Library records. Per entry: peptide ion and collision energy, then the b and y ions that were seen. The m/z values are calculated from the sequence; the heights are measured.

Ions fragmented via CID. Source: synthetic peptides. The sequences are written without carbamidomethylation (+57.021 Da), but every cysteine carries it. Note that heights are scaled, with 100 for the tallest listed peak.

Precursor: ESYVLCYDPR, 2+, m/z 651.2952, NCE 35
217.0819 1 b2
272.1717 41 y2
355.6500 1 y5^2
380.1452 10 b3
387.1987 26 y3
412.1920 3 y6^2
479.2137 14 b4
543.2579 15 y8^2
550.2620 43 y4
586.7739 1 y9^2
592.2977 17 b5
710.2927 100 y5
752.3284 9 b6
823.3767 92 y6
915.3917 8 b7
922.4451 16 y7
1030.4186 23 b8
1085.5084 5 y8
1127.4714 1 b9
1172.5405 1 y9

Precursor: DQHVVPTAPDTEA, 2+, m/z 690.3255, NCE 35
219.0975 1 y2
244.0928 1 b2
320.1452 2 y3
338.6743 1 b6^2
381.1517 2 b3
389.1981 1 b7^2
435.1722 1 y4
473.2431 1 b9^2
480.2201 8 b4
532.2249 78 y5
568.7828 1 y11^2
579.2885 100 b5
581.2804 7 b11^2
603.2620 9 y6
632.8120 2 y12^2
645.8017 61 b12^2
676.3413 1 b6
704.3098 1 y7
777.3890 7 b7
801.3625 96 y8
848.4261 86 b8
900.4309 3 y9
945.4789 1 b9
999.4993 1 y10
1060.5059 4 b10
1136.5582 1 y11
1161.5535 7 b11
1290.5961 1 b12

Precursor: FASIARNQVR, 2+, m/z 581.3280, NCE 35
175.1190 36 y1
219.1128 38 b2
274.1874 6 y2
306.1448 25 b3
336.6986 5 y5^2
372.2172 6 y6^2
402.2459 17 y3
419.2289 7 b4
428.7592 10 y7^2
444.7379 12 b8^2
472.2752 45 y8^2
490.2660 7 b5
494.2722 16 b9^2
507.7938 30 y9^2
516.2889 61 y4
646.3671 25 b6
672.3900 5 y5
743.4271 9 y6
760.4100 10 b7
856.5112 6 y7
888.4686 23 b8
943.5432 26 y8
987.5370 100 b9
1014.5803 14 y9

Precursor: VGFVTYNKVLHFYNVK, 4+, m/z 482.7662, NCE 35
147.1128 1 y1
157.0972 11 b2
246.1812 1 y2
262.1474 1 y4^2
304.1656 7 b3
307.5045 1 y7^3
335.6816 6 y5^2
360.2242 1 y3
383.2256 2 y9^3
403.2340 4 b4
404.2110 8 y6^2
420.2363 11 b11^3
421.2399 5 y10^3
455.2451 5 b8^2
460.7531 5 y7^2
469.2591 5 b12^3
475.5944 8 y11^3
504.2816 1 b5
509.2769 48 y12^3
523.2875 5 y4
523.6135 5 b13^3
542.2997 100 y13^3
574.3348 3 y9^2
594.6506 1 b15^3
629.8508 6 b11^2
631.3562 8 y10^2
667.3450 4 b6
670.3559 10 y5
703.3850 1 b12^2
712.8879 15 y11^2
763.4117 51 y12^2
781.3879 1 b7
784.9166 1 b13^2
807.4148 3 y6
812.9459 14 y13^2
841.9381 7 b14^2
909.4828 1 b8
920.4988 1 y7
1008.5513 1 b9
1019.5673 1 y8
1121.6354 1 b10
1147.6622 1 y9

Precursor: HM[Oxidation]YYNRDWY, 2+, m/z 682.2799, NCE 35
285.1016 22 b2
306.1178 1 b4^2
320.1479 1 y4^2
363.1392 1 b5^2
368.1605 8 y2
377.1694 1 y5^2
441.1898 3 b6^2
448.1649 6 b3
458.7010 1 y6^2
483.1874 3 y3
498.7032 41 b7^2
540.2327 1 y7^2
591.7429 70 b8^2
611.2283 4 b4
613.7504 13 y8^2
639.2885 6 y4
725.2712 3 b5
753.3315 16 y5
881.3723 3 b6
916.3948 34 y6
996.3992 14 b7
1079.4581 100 y7
1182.4785 1 b8
1226.4935 33 y8

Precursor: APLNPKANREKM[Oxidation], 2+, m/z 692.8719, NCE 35
282.1812 2 b3
294.1482 1 y2
396.2242 14 b4
481.7802 2 b9^2
493.2769 1 b5
495.2635 9 y8^2
546.3015 2 b10^2
552.2849 22 y9^2
608.8270 12 y10^2
610.3489 100 b11^2
621.3719 2 b6
657.3533 17 y11^2
764.3719 8 y6
892.4669 4 y7
962.5530 1 b9
989.5197 30 y8
1091.5956 7 b10
1103.5626 8 y9
1216.6467 1 y10
1219.6906 1 b11

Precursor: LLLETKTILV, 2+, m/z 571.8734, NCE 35
227.1754 50 b2
231.1703 27 y2
287.2021 1 y5^2
340.2595 16 b3
344.2544 5 y3
349.7260 1 b6^2
400.2498 2 b7^2
402.2473 1 y7^2
445.3021 2 y4
456.7919 29 b8^2
458.7893 27 y8^2
469.3021 23 b4
513.3339 69 b9^2
515.3314 6 y9^2
674.4447 36 y6
698.4447 5 b6
799.4924 18 b7
803.4873 48 y7
912.5764 72 b8
916.5714 100 y8
1025.6605 38 b9
1029.6554 2 y9

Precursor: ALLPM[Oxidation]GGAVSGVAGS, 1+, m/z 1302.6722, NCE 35
477.2303 1 y6
542.3007 1 b5
576.2988 1 y7
599.3221 1 b6
647.3359 1 y8
656.3436 2 b7
704.3574 1 y9
727.3807 5 b8
761.3788 3 y10
826.4492 21 b9
908.4142 1 y11
913.4811 8 b10
970.5026 6 b11
1005.4670 100 y12
1069.5710 47 b12
1118.5510 19 y13
1140.6082 39 b13
1197.6296 21 b14
1231.6351 1 y14

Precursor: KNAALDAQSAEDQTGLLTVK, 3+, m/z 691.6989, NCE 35
243.1452 1 b2
246.1812 8 y2
287.2021 1 y5^2
307.1689 1 b6^2
314.1823 1 b3
342.6874 3 b7^2
347.2289 41 y3
366.2367 2 y7^2
385.2194 5 b4
406.7167 4 b8^2
430.2660 5 y8^2
450.2327 8 b9^2
460.3130 33 y4
485.7513 12 b10^2
487.7795 5 y9^2
498.3035 17 b5
550.2725 25 b11^2
552.3008 9 y10^2
573.3970 10 y5
587.8193 8 y11^2
607.7860 27 b12^2
613.3304 13 b6
630.4185 64 y6
631.3353 38 y12^2
671.8153 33 b13^2
684.3675 3 b7
695.3646 1 y13^2
722.3392 57 b14^2
730.8832 4 y14^2
731.4662 40 y7
750.8499 7 b15^2
788.3967 8 y15^2
807.3919 47 b16^2
812.4261 18 b8
844.9387 2 y16^2
859.5247 15 y8
863.9340 100 b17^2
880.4573 1 y17^2
899.4581 12 b9
914.4578 38 b18^2
915.9758 18 y18^2
963.9920 48 b19^2
970.4952 11 b10
974.5517 31 y9
1099.5378 6 b11
1103.5942 22 y10
1174.6313 5 y11
1214.5648 4 b12
1261.6635 4 y12
1342.6233 1 b13
1443.6710 1 b14
1613.7766 1 b16

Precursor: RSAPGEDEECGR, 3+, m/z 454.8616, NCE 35
158.0924 1 b3^2
175.1190 2 y1
196.5892 6 y3^2
206.6188 1 b4^2
232.1404 26 y2
235.1295 2 b5^2
244.1404 8 b2
261.1105 12 y4^2
299.6508 32 b6^2
315.1775 54 b3
325.6318 19 y5^2
357.1643 22 b7^2
383.1452 67 y6^2
392.1711 92 y3
421.6856 100 b8^2
447.6665 3 y7^2
469.2518 15 b5
486.2069 96 b9^2
521.2137 98 y4
524.7037 9 y9^2
560.2222 2 y10^2
566.2222 31 b10^2
594.7329 6 b11^2
598.2944 77 b6
603.7382 1 y11^2
650.2562 25 y5
713.3213 23 b7
765.2832 19 y6
842.3639 11 b8
894.3258 1 y7
951.3472 1 y8
971.4065 2 b9

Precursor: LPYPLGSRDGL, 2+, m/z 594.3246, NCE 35
189.1234 1 y2
211.1441 10 b2
274.1454 1 y5^2
304.1503 1 y3
359.1981 2 y7^2
374.2074 22 b3
407.7245 22 y8^2
442.7531 1 b8^2
460.2514 1 y4
471.2602 3 b4
489.2562 54 y9^2
500.2665 4 b9^2
528.7773 7 b10^2
537.7825 34 y10^2
547.2834 3 y5
584.3442 7 b5
604.3049 15 y6
641.3657 1 b6
717.3890 10 y7
728.3978 1 b7
814.4418 100 y8
884.4988 1 b8
977.5051 18 y9
999.5258 1 b9
1056.5472 1 b10
1074.5579 2 y10

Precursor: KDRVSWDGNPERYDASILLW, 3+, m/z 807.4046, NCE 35
244.1292 1 b2
318.1812 6 y2
386.7086 1 b6^2
400.2303 1 b3
431.2653 1 y3
444.2221 2 b7^2
499.2987 1 b4
529.7543 1 b9^2
544.3494 1 y4
586.3307 1 b5
631.3813 1 y5
633.3299 1 y10^2
642.8020 1 b11^2
720.8525 1 b12^2
767.3884 1 y13^2
772.4100 1 b6
802.3842 1 b13^2
817.4454 1 y7
859.8977 9 b14^2
887.4370 3 b7
895.4163 4 b15^2
917.9416 1 y15^2
938.9323 6 b16^2
944.4584 1 b8
961.4576 1 y16^2
980.5088 1 y8
995.4743 42 b17^2
1010.9918 1 y17^2
1052.0164 100 b18^2
1058.5013 1 b9
1089.0424 1 y18^2
1108.5583 86 b19^2
1136.6099 1 y9
1155.5542 1 b10
1265.6525 1 y10
1284.5967 1 b11
1362.7052 1 y11
1440.6979 1 b12
1533.7697 1 y13
1648.7965 1 y14
1718.7881 1 b14

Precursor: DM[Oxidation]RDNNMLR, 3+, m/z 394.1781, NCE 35
175.1190 14 y1
210.0890 4 b3^2
210.1254 4 y3^2
263.0696 6 b2
267.1469 12 y4^2
267.6025 12 b4^2
288.2030 100 y2
324.1683 19 y5^2
324.6239 19 b5^2
381.6454 43 b6^2
381.6818 43 y6^2
419.1707 52 b3
419.2435 52 y3
447.1656 18 b7^2
459.7323 37 y7^2
503.7077 6 b8^2
533.2501 23 y8^2
533.2864 23 y4
534.1977 14 b4
647.3293 4 y5
648.2406 7 b5
762.2835 7 b6
762.3563 7 y6
893.3240 1 b7
918.4574 1 y7

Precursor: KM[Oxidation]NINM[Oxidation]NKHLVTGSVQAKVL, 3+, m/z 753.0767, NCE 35
231.1703 2 y2
252.1360 1 b4^2
276.1376 3 b2
309.1574 2 b5^2
329.2183 3 y6^2
359.2653 2 y3
390.1806 4 b3
401.2451 1 y8^2
430.3024 3 y4
501.3031 3 y10^2
503.2646 6 b4
558.3610 6 y5
572.2735 10 b9^2
617.3076 3 b5
626.3746 24 y12^2
628.8156 25 b10^2
657.4294 5 y6
678.3497 48 b11^2
690.4221 9 y13^2
728.8736 12 b12^2
744.4614 69 y7
747.4435 1 y14^2
757.3843 2 b13^2
764.3430 1 b6
800.9003 4 b14^2
801.4828 9 y8
850.4346 22 b15^2
877.9827 8 y16^2
878.3859 11 b7
902.5306 18 y9
914.4639 24 b16^2
934.5248 4 y17^2
949.9824 100 b17^2
991.5462 9 y18^2
1001.5990 22 y10
1006.4808 18 b8
1014.0299 20 b18^2
1063.5641 12 b19^2
1065.0640 19 y19^2
1114.6830 5 y11
1143.5398 1 b9
1251.7419 2 y12
1256.6238 1 b10
1355.6923 1 b11